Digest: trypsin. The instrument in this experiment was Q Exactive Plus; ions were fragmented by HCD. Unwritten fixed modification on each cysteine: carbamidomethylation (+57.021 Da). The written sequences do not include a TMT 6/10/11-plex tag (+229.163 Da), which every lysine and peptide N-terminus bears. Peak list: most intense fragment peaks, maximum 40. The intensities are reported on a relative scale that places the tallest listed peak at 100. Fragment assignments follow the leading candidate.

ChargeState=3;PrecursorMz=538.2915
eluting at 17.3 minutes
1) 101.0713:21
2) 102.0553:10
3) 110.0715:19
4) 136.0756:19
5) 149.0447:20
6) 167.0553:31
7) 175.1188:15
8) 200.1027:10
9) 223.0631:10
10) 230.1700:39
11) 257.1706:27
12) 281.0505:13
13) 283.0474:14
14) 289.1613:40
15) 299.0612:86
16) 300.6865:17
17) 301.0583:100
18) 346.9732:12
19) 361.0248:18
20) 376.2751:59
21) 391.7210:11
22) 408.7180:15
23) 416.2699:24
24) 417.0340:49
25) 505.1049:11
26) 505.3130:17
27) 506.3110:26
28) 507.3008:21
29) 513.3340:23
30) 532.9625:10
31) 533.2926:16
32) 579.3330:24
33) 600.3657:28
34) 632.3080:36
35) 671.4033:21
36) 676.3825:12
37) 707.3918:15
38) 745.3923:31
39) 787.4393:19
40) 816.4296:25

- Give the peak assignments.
  * 376.2751 = y1
* 505.3130 = y2
* 676.3825 = y4
* 416.2699 = b2
* 579.3330 = b3
* 707.3918 = b4
* 101.0713 = Imm-Q
* 102.0553 = Imm-E
* 136.0756 = Imm-Y
* 230.1700 = intact tag

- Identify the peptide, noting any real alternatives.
  SVYQETGNEK (almost certain)
Another precursor seems to contribute: ASDELAQASHK, charge 3, m/z 538.97; its peaks: y2 513.3340, y3 600.3657, b4 632.3080, y4 671.4033, b5 745.3923, b6 816.4296